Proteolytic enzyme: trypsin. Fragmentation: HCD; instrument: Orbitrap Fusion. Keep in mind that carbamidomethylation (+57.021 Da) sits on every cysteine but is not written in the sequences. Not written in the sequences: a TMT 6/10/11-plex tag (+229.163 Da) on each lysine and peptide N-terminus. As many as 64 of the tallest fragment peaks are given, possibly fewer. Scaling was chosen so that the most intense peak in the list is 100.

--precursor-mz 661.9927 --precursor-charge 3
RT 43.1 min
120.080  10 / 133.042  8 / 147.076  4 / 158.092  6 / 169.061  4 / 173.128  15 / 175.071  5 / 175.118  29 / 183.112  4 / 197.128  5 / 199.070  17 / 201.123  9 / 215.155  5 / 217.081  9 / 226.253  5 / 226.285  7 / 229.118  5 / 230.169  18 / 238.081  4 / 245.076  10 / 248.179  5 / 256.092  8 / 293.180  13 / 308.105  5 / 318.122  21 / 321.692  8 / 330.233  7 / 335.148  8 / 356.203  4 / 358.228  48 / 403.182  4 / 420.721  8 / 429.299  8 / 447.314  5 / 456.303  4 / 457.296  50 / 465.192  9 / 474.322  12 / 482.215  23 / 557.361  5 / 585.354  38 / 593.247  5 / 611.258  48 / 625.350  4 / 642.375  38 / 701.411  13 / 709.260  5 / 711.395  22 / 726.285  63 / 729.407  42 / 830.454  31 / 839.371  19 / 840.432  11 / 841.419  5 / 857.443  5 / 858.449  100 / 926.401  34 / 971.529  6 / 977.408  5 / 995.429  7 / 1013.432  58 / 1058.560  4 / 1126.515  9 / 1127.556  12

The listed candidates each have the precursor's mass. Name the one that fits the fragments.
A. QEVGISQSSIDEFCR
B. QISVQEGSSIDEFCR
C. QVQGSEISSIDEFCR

Option C. Matched b and y ions stand at 11 for A, 11 for B and 17 for C.

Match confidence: 99%
Fragment matches: 120.080 is imm F, 133.042 is imm C(cam), 147.076 is internal-SS-CO, 158.092 is y1-NH3, 173.128 is internal-IS-CO, 175.071 is internal-SS, 175.118 is y1, 183.112 is internal-IS-H2O, 199.070 is internal-SE-H2O, 201.123 is internal-IS, 217.081 is internal-SE, 229.118 is internal-ID, 230.169 is whole tag, 245.076 is internal-DE, 308.105 is internal-FC, 318.122 is y2-NH3, 330.233 is a1, 335.148 is y2, 358.228 is b1, 403.182 is internal-SSID, 429.299 is a2, 457.296 is b2, 465.192 is y3-NH3, 482.215 is y3, 557.361 is a3, 585.354 is b3, 593.247 is y4-H2O, 611.258 is y4, 625.350 is b4-NH3, 642.375 is b4, 701.411 is a5, 709.260 is y5-NH3, 711.395 is b5-H2O, 726.285 is y5, 729.407 is b5, 830.454 is a6, 839.371 is y6, 840.432 is b6-H2O, 841.419 is b6-NH3, 858.449 is b6, 926.401 is y7, 971.529 is b7, 995.429 is y8-H2O, 1013.432 is y8, 1058.560 is b8, 1126.515 is y9